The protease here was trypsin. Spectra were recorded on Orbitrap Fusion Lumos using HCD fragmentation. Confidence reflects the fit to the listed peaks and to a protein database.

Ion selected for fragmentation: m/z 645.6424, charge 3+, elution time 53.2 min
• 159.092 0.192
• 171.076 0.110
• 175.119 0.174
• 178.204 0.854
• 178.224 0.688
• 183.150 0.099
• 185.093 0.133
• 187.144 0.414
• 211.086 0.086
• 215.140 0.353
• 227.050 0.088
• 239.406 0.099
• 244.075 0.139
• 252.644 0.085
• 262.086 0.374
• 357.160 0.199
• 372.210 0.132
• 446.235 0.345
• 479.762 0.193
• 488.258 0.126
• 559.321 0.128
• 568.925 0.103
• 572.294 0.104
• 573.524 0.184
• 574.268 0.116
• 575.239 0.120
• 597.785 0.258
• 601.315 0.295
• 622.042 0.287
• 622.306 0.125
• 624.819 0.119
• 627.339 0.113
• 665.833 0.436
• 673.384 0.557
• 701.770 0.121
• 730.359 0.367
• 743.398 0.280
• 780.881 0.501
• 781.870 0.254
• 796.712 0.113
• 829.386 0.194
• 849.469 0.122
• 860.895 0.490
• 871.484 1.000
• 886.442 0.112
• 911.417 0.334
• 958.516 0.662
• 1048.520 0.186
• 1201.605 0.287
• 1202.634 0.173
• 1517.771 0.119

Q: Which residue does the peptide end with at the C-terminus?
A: Arginine, R.

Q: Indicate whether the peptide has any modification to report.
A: Yes, report carbamidomethylation on C3 and carbamidomethylation on C14.

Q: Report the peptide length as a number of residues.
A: A total of 16 residues.

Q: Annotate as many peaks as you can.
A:
mz,ion
175.119,y1+
673.384,y5+
871.484,y7+
958.516,y8+
479.762,y8++
1201.605,y10+
601.315,y10++
665.833,y11++
730.359,y12++
780.881,y13++
860.895,y14++
574.268,y14+++
911.417,y15++
215.140,b2+
357.160,b3-H2O+
187.144,a2+
185.093,internal-SP
244.075,internal-TC[Carbamidomethyl]-H2O
262.086,internal-TC[Carbamidomethyl]
159.092,immonium W

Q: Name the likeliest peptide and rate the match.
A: ITC[Carbamidomethyl]TEEGWSPTPKC[Carbamidomethyl]LR [99%]